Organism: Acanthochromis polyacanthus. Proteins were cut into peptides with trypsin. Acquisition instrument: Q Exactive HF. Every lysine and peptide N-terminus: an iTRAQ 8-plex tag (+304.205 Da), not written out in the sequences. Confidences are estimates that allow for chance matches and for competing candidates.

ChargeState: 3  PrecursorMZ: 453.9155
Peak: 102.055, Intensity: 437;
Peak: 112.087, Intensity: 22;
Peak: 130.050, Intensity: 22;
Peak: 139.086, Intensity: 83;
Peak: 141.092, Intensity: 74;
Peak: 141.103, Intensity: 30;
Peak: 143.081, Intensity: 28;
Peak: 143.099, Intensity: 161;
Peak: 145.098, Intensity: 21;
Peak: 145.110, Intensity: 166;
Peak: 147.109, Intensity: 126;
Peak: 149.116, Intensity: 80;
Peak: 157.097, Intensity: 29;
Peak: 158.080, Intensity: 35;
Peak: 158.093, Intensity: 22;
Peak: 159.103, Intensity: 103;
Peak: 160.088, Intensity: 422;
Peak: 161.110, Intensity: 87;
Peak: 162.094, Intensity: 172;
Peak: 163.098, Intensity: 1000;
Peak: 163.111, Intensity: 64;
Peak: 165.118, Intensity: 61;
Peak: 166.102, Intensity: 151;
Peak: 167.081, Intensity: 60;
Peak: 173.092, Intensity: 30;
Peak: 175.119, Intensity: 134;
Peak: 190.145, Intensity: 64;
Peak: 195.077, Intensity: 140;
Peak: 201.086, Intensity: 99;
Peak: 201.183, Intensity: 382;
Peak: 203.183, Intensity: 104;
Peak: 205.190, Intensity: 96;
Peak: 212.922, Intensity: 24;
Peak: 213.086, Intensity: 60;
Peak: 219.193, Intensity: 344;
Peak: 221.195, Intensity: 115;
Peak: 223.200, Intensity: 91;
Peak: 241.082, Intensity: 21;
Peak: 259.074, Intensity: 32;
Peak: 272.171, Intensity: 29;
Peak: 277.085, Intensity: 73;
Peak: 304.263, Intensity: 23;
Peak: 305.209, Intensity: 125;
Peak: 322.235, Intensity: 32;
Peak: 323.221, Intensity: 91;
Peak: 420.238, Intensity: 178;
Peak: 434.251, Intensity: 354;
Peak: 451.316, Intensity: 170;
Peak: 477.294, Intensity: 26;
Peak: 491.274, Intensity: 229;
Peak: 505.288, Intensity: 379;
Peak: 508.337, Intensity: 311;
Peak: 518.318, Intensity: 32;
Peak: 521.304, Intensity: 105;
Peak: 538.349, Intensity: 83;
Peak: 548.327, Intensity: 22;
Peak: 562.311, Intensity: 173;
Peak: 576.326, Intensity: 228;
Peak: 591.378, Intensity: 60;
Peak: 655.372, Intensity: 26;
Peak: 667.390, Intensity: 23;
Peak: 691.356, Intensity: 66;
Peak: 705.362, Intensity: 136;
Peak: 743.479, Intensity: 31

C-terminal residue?
K (lysine).

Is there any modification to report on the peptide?
Yes. To be listed: oxidation on M5.

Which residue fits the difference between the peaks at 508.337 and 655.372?
The separation is 147.035, consistent with methionine (M) with oxidation at residue mass 147.035.

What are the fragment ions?
y1 +K 451.316; y2 +G 508.337; y3 +M(+15.99) 655.372; b1 +E 434.251; b2 +A 505.288; b3 +A 576.326; b4 +E 705.362; a2 477.294; a3 548.327; immonium E 102.055; whole tag 305.209

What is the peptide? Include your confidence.
EAAEM(+15.99)GK
Certainty: confident

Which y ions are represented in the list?
y1, y2 and y3.

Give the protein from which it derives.
Elongation factor 1-alpha (A0A3Q1ECI9), residues 45 to 51; the same sequence is also encoded elsewhere (other genes: 5).